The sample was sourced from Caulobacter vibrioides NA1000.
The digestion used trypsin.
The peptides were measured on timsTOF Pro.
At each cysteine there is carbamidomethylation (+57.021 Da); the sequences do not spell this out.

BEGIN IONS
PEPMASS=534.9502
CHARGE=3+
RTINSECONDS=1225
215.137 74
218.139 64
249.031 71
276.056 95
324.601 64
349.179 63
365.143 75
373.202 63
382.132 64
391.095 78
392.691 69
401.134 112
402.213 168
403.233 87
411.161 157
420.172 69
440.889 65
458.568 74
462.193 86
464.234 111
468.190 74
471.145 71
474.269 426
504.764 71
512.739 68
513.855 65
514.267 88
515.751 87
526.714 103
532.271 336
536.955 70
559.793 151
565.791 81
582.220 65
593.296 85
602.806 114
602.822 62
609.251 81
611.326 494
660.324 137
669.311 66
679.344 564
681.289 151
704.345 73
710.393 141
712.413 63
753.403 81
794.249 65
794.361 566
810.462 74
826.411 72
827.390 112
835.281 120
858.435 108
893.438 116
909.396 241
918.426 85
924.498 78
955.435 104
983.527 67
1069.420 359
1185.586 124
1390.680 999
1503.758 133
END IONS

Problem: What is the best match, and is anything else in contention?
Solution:
1. VIADSHGNVVHLGER	confident, 99%

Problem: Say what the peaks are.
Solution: {"411.161": "int ADSH", "464.234": "y13+++", "474.269": "y4", "602.806": "y11++", "611.326": "y5", "660.324": "y12++", "710.393": "y6", "893.438": "b9", "1390.680": "y13", "1503.758": "y14"}